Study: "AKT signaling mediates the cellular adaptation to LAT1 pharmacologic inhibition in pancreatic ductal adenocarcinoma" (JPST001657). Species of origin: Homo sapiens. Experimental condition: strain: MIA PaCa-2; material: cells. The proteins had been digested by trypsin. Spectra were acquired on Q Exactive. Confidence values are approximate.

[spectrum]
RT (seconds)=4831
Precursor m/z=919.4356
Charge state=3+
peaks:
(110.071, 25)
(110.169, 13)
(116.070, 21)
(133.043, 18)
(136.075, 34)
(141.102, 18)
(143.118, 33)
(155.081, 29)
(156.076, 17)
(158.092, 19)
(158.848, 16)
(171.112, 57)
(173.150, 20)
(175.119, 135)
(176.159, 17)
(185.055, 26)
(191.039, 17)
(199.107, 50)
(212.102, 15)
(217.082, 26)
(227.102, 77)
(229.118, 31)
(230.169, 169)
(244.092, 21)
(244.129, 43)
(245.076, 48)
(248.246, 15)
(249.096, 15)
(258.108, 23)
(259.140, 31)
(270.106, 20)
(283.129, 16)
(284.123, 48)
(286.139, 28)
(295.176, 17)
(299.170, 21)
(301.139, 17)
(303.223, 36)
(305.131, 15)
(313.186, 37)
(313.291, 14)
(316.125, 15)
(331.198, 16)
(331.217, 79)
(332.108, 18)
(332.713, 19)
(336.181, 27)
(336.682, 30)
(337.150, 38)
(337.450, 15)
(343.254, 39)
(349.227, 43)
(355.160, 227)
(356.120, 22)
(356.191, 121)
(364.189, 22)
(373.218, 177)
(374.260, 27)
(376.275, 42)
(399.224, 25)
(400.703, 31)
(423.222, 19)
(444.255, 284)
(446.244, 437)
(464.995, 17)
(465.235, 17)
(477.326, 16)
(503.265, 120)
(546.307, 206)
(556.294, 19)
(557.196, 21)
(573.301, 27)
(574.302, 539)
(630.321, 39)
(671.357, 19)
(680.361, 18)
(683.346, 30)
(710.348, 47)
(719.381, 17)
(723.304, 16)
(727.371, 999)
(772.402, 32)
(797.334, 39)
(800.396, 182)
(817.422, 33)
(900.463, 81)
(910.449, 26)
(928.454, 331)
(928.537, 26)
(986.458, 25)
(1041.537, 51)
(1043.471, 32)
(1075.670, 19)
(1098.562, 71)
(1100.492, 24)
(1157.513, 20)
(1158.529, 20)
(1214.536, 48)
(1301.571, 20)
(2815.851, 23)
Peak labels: 143.12: int(IG-CO); 155.08: int(PG); 158.09: y1-NH3; 171.11: int(IG); 175.12: y1; 199.11: int(PT); 217.08: int(ES); 227.10: int(PE); 229.12: int(LD); 230.17: intact tag; 244.09: int(N[+0.9840]GA); 245.08: int(DE); 258.11: int(EQ); 259.14: y2-NH3; 270.11: int(DPG); 284.12: int(PGE); 286.14: int(GLD); 299.17: int(QIG); 303.22: a1; 331.22: b1; 332.11: int(DES); 337.15: int(PEQ-H2O); 355.16: int(PEQ); 356.19: y3-NH3; 364.19: y7^2; 373.22: y3; 399.22: int(IGLD); 444.26: y4; 446.24: b2; 503.27: b3; 546.31: a4; 556.29: b4-H2O; 573.30: y5; 574.30: b4; 630.32: y6; 671.36: b5; 710.35: y7-NH3; 727.37: y7; 772.40: a6; 800.40: b6; 900.46: a7; 910.45: b7-H2O; 928.45: b7; 986.46: y10; 1041.54: b8; 1043.47: y11; 1098.56: b9; 1100.49: y12; 1157.51: y13; 1214.54: y14; 1301.57: y15
Assignment: [+229.1629]-TN[+0.9840]GAPEQIGLDESGGGGGSDPGEAPTR (very high, 99%)
Mods: a TMT 6/10/11-plex tag on the N-terminus and deamidation on N2
Monoisotopic mass: 2755.2736 Da
Intensity explained: 83%
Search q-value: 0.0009
Protein: Cyclin-dependent kinase 16 (CDK16, Q00536)
Residues: 24-50
Taxon: Homo sapiens
Neutral mass: 2755.285 Da